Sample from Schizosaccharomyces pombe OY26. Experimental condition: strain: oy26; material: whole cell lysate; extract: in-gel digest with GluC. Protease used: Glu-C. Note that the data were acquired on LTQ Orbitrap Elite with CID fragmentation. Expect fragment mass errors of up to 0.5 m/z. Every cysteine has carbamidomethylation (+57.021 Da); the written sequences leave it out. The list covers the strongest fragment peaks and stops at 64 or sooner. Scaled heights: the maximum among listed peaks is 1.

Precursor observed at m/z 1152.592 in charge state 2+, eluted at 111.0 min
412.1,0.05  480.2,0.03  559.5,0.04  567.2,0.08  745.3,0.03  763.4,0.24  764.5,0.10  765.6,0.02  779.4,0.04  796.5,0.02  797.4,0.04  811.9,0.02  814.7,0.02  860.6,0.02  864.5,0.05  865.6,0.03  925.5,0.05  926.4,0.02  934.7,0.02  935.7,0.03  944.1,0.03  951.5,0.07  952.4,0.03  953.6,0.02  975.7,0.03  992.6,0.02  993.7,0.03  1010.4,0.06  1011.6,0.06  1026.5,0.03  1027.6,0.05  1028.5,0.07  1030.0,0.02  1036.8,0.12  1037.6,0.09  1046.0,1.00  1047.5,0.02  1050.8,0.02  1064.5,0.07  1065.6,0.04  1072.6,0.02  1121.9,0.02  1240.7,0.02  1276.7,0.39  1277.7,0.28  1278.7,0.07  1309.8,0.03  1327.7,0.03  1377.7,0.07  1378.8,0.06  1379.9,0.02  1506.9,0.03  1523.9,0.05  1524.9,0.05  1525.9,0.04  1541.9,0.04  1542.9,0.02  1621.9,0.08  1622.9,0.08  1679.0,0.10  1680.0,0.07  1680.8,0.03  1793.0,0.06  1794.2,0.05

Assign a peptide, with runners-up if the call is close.
LTPSLNGPFTPDLSTPVSKFGE, 99%

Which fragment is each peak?
y4 (480.2); y5 +S (567.2); y8 +TPV (864.5); y9 +S (951.5); y10 +L (1064.5); y12 +PD (1276.7); y13 +T (1377.7); y16 +GPF (1679.0); y17 +N (1793.0); y20(2+) +PSL (1046.0); b10 (1028.5); b12 +PD (1240.7); b15 +LST (1541.9); y20-H2O(2+) (1036.8); b10-NH3 (1011.6); b15-H2O (1523.9); y7 or b8-NH3 (763.4); y8 isotope (865.6); y9 isotope (952.4); y10 isotope (1065.6); y12 isotope (1277.7); y13 isotope (1378.8); b15 isotope (1542.9); y16 isotope (1680.0); y17 isotope (1794.2)

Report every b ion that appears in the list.
b10, b12 and b15.

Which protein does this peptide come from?
Aconitase-ribosomal protein bL21m fusion protein (aco2, Q9P7D4), residues 354 to 375.

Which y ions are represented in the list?
y4, y5, y8, y9, y10, y12, y13, y16, y17 and y20.

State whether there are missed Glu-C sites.
No.